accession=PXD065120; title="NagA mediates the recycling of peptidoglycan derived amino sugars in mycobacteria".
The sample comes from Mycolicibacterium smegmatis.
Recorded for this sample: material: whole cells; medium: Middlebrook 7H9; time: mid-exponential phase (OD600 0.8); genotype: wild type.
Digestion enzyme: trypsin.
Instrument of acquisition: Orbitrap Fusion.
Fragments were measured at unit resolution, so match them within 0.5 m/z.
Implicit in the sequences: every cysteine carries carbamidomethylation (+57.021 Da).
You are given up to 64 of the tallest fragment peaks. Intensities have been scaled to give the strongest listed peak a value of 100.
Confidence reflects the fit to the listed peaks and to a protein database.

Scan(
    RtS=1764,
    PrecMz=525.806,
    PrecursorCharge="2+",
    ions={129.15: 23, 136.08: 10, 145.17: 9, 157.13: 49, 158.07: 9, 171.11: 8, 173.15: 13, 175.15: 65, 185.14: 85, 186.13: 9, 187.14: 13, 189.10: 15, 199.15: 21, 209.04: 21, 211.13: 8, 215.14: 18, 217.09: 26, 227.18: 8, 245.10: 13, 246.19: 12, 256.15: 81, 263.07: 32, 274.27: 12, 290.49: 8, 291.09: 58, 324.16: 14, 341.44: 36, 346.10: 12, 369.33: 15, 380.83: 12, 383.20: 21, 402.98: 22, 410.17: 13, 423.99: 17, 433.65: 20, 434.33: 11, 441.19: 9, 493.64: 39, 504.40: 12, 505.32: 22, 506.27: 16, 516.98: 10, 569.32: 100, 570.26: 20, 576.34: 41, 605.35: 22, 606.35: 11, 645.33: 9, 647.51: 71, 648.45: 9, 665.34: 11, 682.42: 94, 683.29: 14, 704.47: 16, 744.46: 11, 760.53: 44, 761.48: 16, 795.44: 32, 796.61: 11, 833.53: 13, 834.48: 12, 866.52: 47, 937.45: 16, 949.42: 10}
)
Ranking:
  LAALIGEHAR: firm, 99%
Formula: C46H79N15O13; Intensity explained: 44%; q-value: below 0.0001; Measured neutral mass: 1049.597 Da; Order not shown by the fragments: G6-E7
Ion assignments: [(157.13, "a2"), (175.15, "y1"), (185.14, "b2"), (246.19, "y2"), (256.15, "b3"), (369.33, "b4"), (383.20, "y3"), (516.98, "precursor-H2O^2+"), (569.32, "y5"), (570.26, "y5 iso1"), (665.34, "y6-NH3"), (682.42, "y6"), (683.29, "y6 iso1"), (795.44, "y7"), (796.61, "y7 iso1"), (866.52, "y8"), (937.45, "y9")]